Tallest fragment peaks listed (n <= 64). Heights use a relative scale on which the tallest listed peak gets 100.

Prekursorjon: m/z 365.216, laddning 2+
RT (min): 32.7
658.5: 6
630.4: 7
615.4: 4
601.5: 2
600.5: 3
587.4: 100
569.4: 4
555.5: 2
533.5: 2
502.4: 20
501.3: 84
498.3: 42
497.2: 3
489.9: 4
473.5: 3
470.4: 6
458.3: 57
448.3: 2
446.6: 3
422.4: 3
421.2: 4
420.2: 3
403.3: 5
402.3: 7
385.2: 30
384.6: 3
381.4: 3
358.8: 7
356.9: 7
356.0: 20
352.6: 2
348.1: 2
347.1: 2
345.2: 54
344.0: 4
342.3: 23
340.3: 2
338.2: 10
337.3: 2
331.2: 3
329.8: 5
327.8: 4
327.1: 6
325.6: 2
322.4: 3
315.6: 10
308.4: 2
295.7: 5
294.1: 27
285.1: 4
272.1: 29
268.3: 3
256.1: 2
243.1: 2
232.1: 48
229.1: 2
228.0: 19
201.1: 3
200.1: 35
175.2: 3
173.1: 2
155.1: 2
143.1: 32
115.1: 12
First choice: AAELLGR, confident
Modifications: none
Matched intensity: 57%
Bonds covered: 5 of 6
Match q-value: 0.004
Source protein: Acetate kinase (ackA, P37877)
Location: 189-195
Taxon: Bacillus subtilis
Measured neutral mass: 728.417 Da
Residues whose order the peaks leave open: none
Interpreted peaks: a2 at 115.1, b2 at 143.1, y1 at 175.2, y2 at 232.1, b3 at 272.1, y5²⁺ at 294.1, y3 at 345.2, parent-H2O²⁺ at 356.0, b4 at 385.2, y4 at 458.3, b5 at 498.3, y5-H2O at 569.4, y5 at 587.4

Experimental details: Organism(s): Bacillus subtilis subsp. subtilis str. 168. Recorded for this sample: strain: 168 trp+; material: cells; extract: trypsin digest; method: LTQ Orbitrap Elite, CID. The protease here was trypsin. Fragmentation type: CID. MS2 resolution: low (0.5 m/z tolerance).